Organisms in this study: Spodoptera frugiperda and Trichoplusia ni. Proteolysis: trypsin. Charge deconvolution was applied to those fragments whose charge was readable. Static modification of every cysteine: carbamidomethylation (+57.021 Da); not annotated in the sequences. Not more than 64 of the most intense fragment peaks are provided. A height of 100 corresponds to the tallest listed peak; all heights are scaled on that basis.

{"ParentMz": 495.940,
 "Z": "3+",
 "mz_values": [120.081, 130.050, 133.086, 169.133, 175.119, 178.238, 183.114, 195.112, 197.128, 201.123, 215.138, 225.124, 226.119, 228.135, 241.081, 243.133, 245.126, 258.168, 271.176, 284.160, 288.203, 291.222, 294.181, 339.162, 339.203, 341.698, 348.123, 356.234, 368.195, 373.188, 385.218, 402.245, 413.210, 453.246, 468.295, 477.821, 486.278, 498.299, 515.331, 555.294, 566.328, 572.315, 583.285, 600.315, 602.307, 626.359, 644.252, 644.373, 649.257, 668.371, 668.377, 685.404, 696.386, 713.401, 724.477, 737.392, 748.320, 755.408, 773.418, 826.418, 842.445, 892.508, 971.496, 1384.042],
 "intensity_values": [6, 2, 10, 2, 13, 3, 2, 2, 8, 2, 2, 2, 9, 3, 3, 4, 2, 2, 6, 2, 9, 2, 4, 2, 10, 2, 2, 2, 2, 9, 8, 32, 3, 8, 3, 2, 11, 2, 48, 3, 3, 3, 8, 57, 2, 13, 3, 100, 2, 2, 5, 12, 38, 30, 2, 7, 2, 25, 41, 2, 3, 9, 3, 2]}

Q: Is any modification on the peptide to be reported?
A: No, none.

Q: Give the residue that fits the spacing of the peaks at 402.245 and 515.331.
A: The distance between the peaks is 113.086, which fits the residue mass of leucine or isoleucine (L/I), 113.084.

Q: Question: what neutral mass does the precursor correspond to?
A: 1484.798 Da, calculated as (m/z − 1.00728) × 3.

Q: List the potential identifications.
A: FPQLNIEELNLR
Conf.: confident, 99%

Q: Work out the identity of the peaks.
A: 644.373 -> y5; 600.315 -> b5; 515.331 -> y4; 773.418 -> y6; 402.245 -> y3; 713.401 -> b6; 755.408 -> y6-H2O; 175.119 -> y1; 626.359 -> y5-H2O; 685.404 -> a6; 486.278 -> b4; 339.203 -> PQL internal; 226.119 -> PQ internal; 288.203 -> y2; 373.188 -> b3; 583.285 -> b5-NH3; 453.246 -> PQLN internal; 385.218 -> y3-NH3; 271.176 -> y2-NH3; 120.081 -> immonium F; 243.133 -> IE internal; 842.445 -> b7; 971.496 -> b8; 566.328 -> PQLNI internal; 228.135 -> LN internal; 498.299 -> y4-NH3; 215.138 -> IE-CO internal; 245.126 -> b2; 225.124 -> IE-H2O internal; 258.168 -> y4²⁺